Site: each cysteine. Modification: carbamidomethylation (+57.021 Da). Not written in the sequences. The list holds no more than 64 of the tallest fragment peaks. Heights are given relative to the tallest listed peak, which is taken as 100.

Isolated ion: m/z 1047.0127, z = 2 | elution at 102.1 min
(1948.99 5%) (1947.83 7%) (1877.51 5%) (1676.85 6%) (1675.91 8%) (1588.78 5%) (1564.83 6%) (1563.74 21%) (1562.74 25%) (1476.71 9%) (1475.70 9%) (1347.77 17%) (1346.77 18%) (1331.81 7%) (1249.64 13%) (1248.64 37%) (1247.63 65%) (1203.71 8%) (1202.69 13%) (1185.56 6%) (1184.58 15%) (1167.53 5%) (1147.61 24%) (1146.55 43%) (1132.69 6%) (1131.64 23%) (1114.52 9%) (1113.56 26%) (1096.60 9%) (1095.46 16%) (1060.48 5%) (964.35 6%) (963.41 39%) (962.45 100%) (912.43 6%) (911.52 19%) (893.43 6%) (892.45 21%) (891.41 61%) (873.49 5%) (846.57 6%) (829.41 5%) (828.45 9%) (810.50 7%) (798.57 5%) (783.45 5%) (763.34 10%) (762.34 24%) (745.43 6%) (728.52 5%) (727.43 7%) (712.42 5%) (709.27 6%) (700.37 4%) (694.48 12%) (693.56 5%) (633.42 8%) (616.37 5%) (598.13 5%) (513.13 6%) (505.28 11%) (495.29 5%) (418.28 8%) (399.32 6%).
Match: TTQSISEVTLAAEEQSEAAK - 0.99
Modified residues: none | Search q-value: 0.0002 | Protein: Chemotaxis protein (B9G79_05090, A0A1Z3N6B9) | Residues whose order the peaks leave open: T1-I5, S16-K20
Fragment ions: 418.28 -> y4 or b4; 505.28 -> y5; 513.13 -> b5-H2O; 616.37 -> y6-NH3; 633.42 -> y6; 745.43 -> y7-NH3; 762.34 -> y7; 763.34 -> y7 isotope; 828.45 -> b8-H2O; 846.57 -> b8; 891.41 -> y8; 892.45 -> y8 isotope; 962.45 -> y9; 963.41 -> y9 isotope; 1060.48 -> b10; 1113.56 -> b11-H2O; 1131.64 -> b11; 1132.69 -> b11 isotope; 1146.55 -> y11; 1147.61 -> y11 isotope; 1184.58 -> b12-H2O; 1202.69 -> b12; 1203.71 -> b12 isotope; 1247.63 -> y12; 1248.64 -> y12 isotope; 1331.81 -> b13; 1346.77 -> y13; 1347.77 -> y13 isotope; 1475.70 -> y14; 1476.71 -> y14 isotope; 1562.74 -> y15; 1563.74 -> y15 isotope; 1588.78 -> b15; 1675.91 -> y16 or b16

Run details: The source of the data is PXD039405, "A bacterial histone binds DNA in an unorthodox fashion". Whole cell extracts or sucrose-gradient fractions digested with LysC/trypsin (iST PreOmics kit); nano-LC C18 with DMSO/formic acid gradients; data-dependent positive mode on Q Exactive (HCD) or LTQ Orbitrap Velos (CID); MaxQuant label-free quantification. Experimental condition: organism: Bdellovibrio bacteriovorus; material: cells; extract: sucrose gradient top fraction (soluble cytosolic proteins); method: LTQ Orbitrap Velos, CID, 120 min stepped gradient. The protease used was trypsin. The peptide ions were fragmented by CID. Fragment masses are of low resolution, good to about 0.5 m/z.